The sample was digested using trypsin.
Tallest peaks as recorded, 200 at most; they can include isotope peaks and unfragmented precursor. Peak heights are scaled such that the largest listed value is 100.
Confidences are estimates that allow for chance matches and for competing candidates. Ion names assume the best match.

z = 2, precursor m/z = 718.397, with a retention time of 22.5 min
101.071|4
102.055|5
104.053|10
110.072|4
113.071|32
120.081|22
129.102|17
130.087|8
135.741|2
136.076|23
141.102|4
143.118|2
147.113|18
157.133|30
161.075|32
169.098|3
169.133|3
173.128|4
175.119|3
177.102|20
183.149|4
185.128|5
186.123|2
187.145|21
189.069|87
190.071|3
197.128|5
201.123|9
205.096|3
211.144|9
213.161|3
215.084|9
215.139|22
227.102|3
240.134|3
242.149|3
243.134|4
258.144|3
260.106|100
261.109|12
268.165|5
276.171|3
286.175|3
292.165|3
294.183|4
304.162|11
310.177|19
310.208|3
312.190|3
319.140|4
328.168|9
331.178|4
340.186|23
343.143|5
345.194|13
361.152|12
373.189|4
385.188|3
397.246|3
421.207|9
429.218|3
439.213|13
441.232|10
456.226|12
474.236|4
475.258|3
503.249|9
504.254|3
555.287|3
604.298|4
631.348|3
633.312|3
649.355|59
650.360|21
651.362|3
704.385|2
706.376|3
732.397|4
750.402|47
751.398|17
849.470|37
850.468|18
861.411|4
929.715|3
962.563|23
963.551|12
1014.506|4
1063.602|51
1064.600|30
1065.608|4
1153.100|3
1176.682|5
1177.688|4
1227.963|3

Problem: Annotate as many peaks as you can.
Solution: 147.113 y1, 310.177 y2, 439.213 y3, 649.355 y5, 750.402 y6, 849.470 y7, 962.563 y8, 1063.602 y9, 1176.682 y10, 189.069 b2, 260.106 b3, 373.189 b4, 474.236 b5, 129.102 y1-H2O, 130.087 y1-NH3, 292.165 y2-H2O, 421.207 y3-H2O, 631.348 y5-H2O, 732.397 y6-H2O, 456.226 b5-H2O, 161.075 a2, 345.194 a4, 157.133 internal AI-CO, 173.128 internal VT-CO, 183.149 internal PL-CO, 185.128 internal AI, 187.145 internal IT-CO, 197.128 internal IT-H2O, 201.123 internal VT, 211.144 internal PL, 213.161 internal LV, 215.139 internal IT, 243.134 internal LE, 268.165 internal AIT-H2O, 286.175 internal AIT, 294.183 internal TPL-H2O, 312.190 internal TPL, 340.186 internal PLE, 441.232 internal TPLE, 503.249 internal PLEY, 102.055 imm E, 104.053 imm M, 136.076 imm Y, 190.071 b2 13C, 261.109 b3 13C, 504.254 internal PLEY 13C, 650.360 y5 13C, 651.362 y5 13C2, 751.398 y6 13C, 850.468 y7 13C, 963.551 y8 13C, 1064.600 y9 13C, 1065.608 y9 13C2, 1177.688 y10 13C

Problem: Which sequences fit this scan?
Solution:
#1 GMAITLVTPLEYK, confident, 99%

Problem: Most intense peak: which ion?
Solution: m/z 260.106 is due to b3, that is, the first 3 residues (GMA), charge 1+.